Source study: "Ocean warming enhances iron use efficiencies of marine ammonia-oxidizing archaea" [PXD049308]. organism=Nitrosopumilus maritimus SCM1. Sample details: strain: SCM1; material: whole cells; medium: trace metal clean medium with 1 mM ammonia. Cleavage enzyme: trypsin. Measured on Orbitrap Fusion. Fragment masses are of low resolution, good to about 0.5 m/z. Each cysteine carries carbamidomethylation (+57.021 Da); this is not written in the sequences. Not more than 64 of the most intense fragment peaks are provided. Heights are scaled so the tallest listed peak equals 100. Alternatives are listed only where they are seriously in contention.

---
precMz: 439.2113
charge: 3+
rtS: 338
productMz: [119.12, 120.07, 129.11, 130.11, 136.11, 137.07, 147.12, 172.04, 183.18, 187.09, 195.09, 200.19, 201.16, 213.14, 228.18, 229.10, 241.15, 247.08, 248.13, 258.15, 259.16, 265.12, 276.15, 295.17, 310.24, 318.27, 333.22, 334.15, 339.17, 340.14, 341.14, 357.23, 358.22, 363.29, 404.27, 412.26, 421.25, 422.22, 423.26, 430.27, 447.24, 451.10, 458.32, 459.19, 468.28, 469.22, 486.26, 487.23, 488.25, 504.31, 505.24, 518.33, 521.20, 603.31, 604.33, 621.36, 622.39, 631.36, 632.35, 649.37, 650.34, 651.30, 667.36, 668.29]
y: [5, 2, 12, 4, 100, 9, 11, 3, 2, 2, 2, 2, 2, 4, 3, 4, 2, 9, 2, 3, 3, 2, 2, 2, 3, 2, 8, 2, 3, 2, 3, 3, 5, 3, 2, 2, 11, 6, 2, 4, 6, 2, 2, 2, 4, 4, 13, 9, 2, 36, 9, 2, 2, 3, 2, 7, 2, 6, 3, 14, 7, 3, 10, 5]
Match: KVEEYYGNGEK
Estimated confidence: confident
Chemical formula: C58H86N14O21
Error: +2.2 ppm
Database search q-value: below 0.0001
Order not fixed by the main ion series: K1-V2, G9-E10
Fragment matches: 147.12 y1 | 333.22 y3 | 447.24 y4 | 504.31 y5 | 667.36 y6 | 228.18 b2 | 357.23 b3 | 486.26 b4 | 649.37 b5 | 129.11 y1-H2O | 258.15 y2-H2O | 259.16 y2-NH3 | 430.27 y4-NH3 | 468.28 b4-H2O | 631.36 b5-H2O | 200.19 a2 | 136.11 Y immonium | 505.24 y5+i | 668.29 y6+i